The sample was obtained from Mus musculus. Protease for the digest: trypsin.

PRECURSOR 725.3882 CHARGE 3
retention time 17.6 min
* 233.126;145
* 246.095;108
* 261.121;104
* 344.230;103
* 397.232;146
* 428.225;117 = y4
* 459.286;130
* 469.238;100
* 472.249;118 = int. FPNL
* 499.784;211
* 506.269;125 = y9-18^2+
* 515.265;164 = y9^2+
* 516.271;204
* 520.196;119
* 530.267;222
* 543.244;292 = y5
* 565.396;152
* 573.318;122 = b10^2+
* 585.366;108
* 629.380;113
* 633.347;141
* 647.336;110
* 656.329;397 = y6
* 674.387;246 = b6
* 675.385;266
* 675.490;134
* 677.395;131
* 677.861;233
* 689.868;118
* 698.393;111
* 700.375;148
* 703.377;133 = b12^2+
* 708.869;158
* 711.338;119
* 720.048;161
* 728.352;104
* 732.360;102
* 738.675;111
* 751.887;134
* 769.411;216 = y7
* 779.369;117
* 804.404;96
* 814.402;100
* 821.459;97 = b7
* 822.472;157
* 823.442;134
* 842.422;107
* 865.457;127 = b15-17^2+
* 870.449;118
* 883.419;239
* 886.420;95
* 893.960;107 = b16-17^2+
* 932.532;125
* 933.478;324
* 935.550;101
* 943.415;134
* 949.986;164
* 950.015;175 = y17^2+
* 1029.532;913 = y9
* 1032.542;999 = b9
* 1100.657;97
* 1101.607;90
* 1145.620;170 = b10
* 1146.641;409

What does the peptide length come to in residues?
It contains 19 residues.

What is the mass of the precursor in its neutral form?
With 1.00728 as the proton mass, (m/z − 1.00728) × 3 = 2173.143 Da.

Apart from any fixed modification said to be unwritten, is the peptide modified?
No, there is none to report.

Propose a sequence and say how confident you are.
FKLGLDFPNLPYLIDGSHK - 99%

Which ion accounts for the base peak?
mz=1032.542; ion=b9; description=the first 9 residues (FKLGLDFPN), charge 1+

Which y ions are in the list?
y4, y5, y6, y7, y9 and y17.

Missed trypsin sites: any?
1 skipped, after K2.

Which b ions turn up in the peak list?
b6, b7, b9, b10 and b12.